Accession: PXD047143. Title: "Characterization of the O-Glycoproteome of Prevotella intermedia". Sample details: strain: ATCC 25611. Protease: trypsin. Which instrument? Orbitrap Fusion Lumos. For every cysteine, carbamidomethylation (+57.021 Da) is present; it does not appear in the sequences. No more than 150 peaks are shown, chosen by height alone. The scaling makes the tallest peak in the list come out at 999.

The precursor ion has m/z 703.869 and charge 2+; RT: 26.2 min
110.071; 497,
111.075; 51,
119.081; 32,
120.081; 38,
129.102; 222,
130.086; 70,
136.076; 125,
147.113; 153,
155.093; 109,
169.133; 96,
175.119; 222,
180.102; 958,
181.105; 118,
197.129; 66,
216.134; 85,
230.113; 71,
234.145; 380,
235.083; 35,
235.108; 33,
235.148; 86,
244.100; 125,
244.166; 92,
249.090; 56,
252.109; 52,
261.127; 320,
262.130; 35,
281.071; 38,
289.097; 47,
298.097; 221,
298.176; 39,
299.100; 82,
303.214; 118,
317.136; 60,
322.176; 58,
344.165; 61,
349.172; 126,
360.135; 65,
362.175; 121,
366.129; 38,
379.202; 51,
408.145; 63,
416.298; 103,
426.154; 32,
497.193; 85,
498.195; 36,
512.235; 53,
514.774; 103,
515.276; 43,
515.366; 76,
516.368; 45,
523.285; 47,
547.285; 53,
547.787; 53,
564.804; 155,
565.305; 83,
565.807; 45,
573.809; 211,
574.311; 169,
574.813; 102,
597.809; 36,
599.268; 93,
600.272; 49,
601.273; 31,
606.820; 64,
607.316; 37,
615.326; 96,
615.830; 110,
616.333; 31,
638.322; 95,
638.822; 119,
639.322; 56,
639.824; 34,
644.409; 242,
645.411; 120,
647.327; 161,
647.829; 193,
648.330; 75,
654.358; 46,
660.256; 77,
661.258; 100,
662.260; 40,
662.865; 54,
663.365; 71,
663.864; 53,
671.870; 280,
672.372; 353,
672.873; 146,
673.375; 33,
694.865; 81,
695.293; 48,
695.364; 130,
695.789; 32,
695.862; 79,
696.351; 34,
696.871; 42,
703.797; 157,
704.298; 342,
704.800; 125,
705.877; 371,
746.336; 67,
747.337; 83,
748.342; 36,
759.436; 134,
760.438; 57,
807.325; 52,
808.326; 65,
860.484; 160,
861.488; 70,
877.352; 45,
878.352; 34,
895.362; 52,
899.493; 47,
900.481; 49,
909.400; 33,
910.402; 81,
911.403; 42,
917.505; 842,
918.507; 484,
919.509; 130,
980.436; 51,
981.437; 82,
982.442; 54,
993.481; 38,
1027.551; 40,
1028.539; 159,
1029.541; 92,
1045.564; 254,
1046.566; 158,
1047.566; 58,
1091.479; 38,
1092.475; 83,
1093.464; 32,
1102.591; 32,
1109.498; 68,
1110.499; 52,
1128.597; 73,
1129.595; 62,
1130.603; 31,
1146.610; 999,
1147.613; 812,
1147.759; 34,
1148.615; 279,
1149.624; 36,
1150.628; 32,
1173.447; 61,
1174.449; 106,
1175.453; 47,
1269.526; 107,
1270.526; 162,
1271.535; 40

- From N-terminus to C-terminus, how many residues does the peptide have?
  12 residues long.

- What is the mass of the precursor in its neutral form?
  M = (m/z − 1.00728) × 2 = 1405.723 Da.

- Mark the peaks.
  175.119 y1, 303.214 y2, 416.298 y3, 515.366 y4, 644.409 y5, 759.436 y6, 860.484 y7, 917.505 y8, 1045.564 y9, 523.285 y9²⁺, 1146.610 y10, 573.809 y10²⁺, 647.327 y11²⁺, 261.127 b2, 362.175 b3, 899.493 y8-H2O, 900.481 y8-NH3, 1027.551 y9-H2O, 1028.539 y9-NH3, 514.774 y9-NH3²⁺, 1128.597 y10-H2O, 564.804 y10-H2O²⁺, 615.326 y11-CH4SO²⁺, 638.322 y11-H2O²⁺, 197.129 b2-CH4SO, 298.176 b3-CH4SO, 344.165 b3-H2O, 671.870 prec-CH4SO²⁺, 694.865 prec-H2O²⁺, 262.130 b2 isotope, 515.276 y9-NH3²⁺ isotope, 516.368 y4 isotope, 565.305 y10-H2O²⁺ isotope, 565.807 y10-H2O²⁺ 2nd isotope, 574.311 y10²⁺ isotope, 574.813 y10²⁺ 2nd isotope, 615.830 y11-CH4SO²⁺ isotope, 616.333 y11-CH4SO²⁺ 2nd isotope, 638.822 y11-H2O²⁺ isotope, 639.322 y11-H2O²⁺ 2nd isotope, 639.824 y11-H2O²⁺ 3rd isotope, 645.411 y5 isotope, 647.829 y11²⁺ isotope, 648.330 y11²⁺ 2nd isotope, 672.372 prec-CH4SO²⁺ isotope, 672.873 prec-CH4SO²⁺ 2nd isotope, 673.375 prec-CH4SO²⁺ 3rd isotope, 695.364 prec-H2O²⁺ isotope, 695.862 prec-H2O²⁺ 2nd isotope, 760.438 y6 isotope, 861.488 y7 isotope, 918.507 y8 isotope, 919.509 y8 2nd isotope, 1029.541 y9-NH3 isotope, 1046.566 y9 isotope, 1047.566 y9 2nd isotope, 1129.595 y10-H2O isotope, 1130.603 y10-H2O 2nd isotope, 1147.613 y10 isotope, 1148.615 y10 2nd isotope, 1149.624 y10 3rd isotope

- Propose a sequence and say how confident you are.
  IM[Oxidation]TQGTDEVIKR
Assignment confidence: 0.99
Probably mixed in: HCQAYFSYDSK [z=2] - 147.113 y1, 234.145 y2, 298.097 b2, 349.172 y3, 426.154 b3, 497.193 b4, 512.235 y4, 599.268 y5, 660.256 b5, 746.336 y6, 807.325 b6, 909.400 y7, 980.436 y8